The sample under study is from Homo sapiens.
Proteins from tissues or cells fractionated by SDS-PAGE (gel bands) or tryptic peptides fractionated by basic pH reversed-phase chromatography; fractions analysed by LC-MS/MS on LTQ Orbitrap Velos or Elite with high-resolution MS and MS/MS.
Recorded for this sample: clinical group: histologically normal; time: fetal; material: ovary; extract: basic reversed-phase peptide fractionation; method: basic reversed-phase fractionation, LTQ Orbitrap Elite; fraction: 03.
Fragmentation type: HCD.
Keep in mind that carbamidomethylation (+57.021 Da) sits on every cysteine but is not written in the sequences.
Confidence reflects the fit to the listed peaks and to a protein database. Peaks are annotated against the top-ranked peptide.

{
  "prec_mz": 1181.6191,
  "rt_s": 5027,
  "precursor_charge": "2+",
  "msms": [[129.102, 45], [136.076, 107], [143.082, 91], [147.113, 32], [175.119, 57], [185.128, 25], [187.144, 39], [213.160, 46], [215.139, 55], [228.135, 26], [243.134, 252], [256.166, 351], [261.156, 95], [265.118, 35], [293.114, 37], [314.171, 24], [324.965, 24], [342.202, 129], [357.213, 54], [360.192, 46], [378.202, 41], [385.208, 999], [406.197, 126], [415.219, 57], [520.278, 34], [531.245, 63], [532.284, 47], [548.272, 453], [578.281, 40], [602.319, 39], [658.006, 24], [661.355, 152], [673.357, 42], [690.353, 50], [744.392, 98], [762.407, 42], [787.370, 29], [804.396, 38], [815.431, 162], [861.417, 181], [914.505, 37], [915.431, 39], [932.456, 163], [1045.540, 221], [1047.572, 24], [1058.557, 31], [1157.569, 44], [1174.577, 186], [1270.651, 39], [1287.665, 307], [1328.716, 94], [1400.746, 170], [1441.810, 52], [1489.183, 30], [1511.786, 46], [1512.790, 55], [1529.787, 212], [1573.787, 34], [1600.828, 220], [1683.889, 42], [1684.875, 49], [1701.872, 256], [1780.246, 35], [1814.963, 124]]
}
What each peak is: [(129.102, "y1-H2O"), (136.076, "imm(Y)"), (143.082, "b1"), (147.113, "y1"), (185.128, "internal-LA"), (187.144, "internal-LT-CO"), (215.139, "internal-LT"), (243.134, "internal-LE"), (256.166, "b2"), (261.156, "y2"), (265.118, "internal-EY-CO"), (293.114, "internal-EY"), (314.171, "internal-AEI"), (357.213, "a3"), (360.192, "internal-YLT-H2O"), (378.202, "internal-YLT"), (385.208, "b3"), (406.197, "internal-LEY"), (415.219, "internal-LTAE"), (520.278, "a4"), (532.284, "y4"), (548.272, "b4"), (661.355, "b5"), (690.353, "y6"), (744.392, "b6-H2O"), (762.407, "b6"), (787.370, "y7-NH3"), (804.396, "y7"), (815.431, "b7-H2O"), (861.417, "y8"), (915.431, "y9-NH3"), (932.456, "y9"), (1045.540, "y10"), (1174.577, "y11"), (1287.665, "y12"), (1400.746, "y13"), (1511.786, "y14-H2O"), (1512.790, "y14-H2O 13C"), (1529.787, "y14"), (1600.828, "y15"), (1701.872, "y16"), (1814.963, "y17")]
Best candidate: (+43.01)-VLEYLTAEILELAGNASRDNK (very strong, 99%)
PTMs: carbamylation on the N-terminus | Elemental formula: C102H168N28O36 | Precursor error: +2.6 ppm | Backbone bonds with an ion: 18 of 20 | Protein: Histone H2A type 1-A (H2AC1, Q96QV6) | Neutral mass: 2361.224 Da | Residues whose order the peaks leave open: A16-S17, R18-D19